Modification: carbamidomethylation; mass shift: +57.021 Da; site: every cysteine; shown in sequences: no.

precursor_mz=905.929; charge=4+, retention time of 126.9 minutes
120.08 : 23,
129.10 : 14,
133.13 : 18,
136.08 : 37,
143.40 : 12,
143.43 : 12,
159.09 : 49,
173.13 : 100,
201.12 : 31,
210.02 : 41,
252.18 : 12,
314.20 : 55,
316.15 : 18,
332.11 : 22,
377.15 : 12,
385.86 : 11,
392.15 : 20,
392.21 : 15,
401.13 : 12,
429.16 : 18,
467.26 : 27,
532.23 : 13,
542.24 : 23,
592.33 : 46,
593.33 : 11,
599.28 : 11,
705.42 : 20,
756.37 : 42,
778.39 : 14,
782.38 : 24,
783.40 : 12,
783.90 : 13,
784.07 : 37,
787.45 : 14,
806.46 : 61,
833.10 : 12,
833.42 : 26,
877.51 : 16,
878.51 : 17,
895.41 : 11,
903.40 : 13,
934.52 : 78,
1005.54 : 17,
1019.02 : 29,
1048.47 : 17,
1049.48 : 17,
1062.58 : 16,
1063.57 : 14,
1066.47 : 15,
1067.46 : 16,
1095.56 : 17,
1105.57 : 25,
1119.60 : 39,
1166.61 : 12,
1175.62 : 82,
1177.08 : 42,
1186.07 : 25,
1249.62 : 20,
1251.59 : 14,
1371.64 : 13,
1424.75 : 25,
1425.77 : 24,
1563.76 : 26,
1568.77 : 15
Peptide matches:
* SIDDTSNFDEFPESDILK[+4.0251]PTVATSNHPETDYK[+4.0251] (highly likely)
Chemical formula: C157H226[2H]8N38O60; Calculated monoisotopic mass: 3619.6930 Da; Backbone bonds with an ion: 8 of 31; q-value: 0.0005; From protein: Serine/threonine-protein kinase 38 (STK38, Q15208); Protein's organism: Homo sapiens
Annotation: 173.13 [a2]; 1175.62 [y21^2]; 314.20 [y2]; 756.37 [y6]; 136.08 [imm. Y]; 784.07 [y21^3]; 201.12 [b2]; 1563.76 [y14]; 782.38 [y14^2]; 120.08 [imm. F]; 542.24 [int(PESDI)]; 332.11 [int(DDT)]; 429.16 [int(PESD)]; 133.13 [y1-H2O]; 316.15 [b3]; 532.23 [b5]; 377.15 [int(NFD)]; 1166.61 [y21-H2O^2]; 833.10 [y22^3]

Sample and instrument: Sample species: Homo sapiens. Conditions of this sample: strain: HEK293T; material: cells; extract: FLAG pull-down of PP7-tagged RNA. Digestion was done with trypsin. The measurements used Orbitrap Fusion as the mass spectrometer and HCD for fragmentation.